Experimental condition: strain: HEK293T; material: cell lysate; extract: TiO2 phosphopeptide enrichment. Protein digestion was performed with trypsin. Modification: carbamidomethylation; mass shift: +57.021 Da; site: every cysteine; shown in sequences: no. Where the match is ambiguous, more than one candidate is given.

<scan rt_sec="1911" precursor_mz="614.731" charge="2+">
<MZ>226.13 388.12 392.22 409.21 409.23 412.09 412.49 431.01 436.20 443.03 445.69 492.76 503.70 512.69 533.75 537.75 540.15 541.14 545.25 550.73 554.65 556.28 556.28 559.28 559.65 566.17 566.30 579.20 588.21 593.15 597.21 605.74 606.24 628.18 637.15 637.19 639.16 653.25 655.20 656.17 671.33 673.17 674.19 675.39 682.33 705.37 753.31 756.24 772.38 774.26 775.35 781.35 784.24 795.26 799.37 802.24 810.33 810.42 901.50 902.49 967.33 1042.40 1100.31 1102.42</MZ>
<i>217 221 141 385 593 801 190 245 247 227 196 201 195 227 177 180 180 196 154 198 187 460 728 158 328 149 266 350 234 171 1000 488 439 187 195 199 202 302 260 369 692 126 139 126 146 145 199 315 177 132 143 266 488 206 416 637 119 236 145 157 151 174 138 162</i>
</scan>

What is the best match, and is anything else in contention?
EGY(ph)ENFFDK, probability 0.99

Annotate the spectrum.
[(409.21, "y3"), (412.09, "b3-18"), (512.69, "y7-18(2+)"), (541.14, "b4-18"), (556.28, "y4"), (656.17, "b5-17"), (781.35, "y6-18"), (799.37, "y6"), (802.24, "b6-18"), (967.33, "b7"), (1042.40, "y7")]